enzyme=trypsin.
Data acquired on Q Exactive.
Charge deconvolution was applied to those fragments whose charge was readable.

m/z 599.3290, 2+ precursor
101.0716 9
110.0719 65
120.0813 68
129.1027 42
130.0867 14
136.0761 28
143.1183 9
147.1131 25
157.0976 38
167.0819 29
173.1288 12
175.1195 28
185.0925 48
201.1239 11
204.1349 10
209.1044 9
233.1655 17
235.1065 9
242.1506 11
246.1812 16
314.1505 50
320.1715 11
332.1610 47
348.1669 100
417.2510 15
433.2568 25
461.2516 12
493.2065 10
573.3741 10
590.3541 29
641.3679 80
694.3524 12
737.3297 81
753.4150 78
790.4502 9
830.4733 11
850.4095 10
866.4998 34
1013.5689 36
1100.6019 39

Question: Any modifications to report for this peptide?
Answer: No modifications to list.

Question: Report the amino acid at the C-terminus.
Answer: It is lysine (K).

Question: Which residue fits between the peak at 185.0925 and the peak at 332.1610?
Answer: The gap equals 147.0685 and corresponds to phenylalanine (F), which has a residue mass of 147.0684.

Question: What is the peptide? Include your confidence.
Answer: PSFIYGSSIVK
Certainty: 0.99

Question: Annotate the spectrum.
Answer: {"147.1131": "y(1)", "246.1812": "y(2)", "590.3541": "y(6)", "753.4150": "y(7)", "866.4998": "y(8)", "1013.5689": "y(9)", "1100.6019": "y(10)", "185.0925": "b(2)", "332.1610": "b(3)", "129.1027": "y(1)-H2O", "130.0867": "y(1)-NH3", "167.0819": "b(2)-H2O", "314.1505": "b(3)-H2O", "157.0976": "a(2)", "173.1288": "int SI-CO", "201.1239": "int SI", "235.1065": "int SF", "120.0813": "F immonium", "136.0761": "Y immonium"}

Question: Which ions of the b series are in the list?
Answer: b2 and b3.

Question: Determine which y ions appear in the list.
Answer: y1, y2, y6, y7, y8, y9 and y10.

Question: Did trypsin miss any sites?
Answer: Count: 0.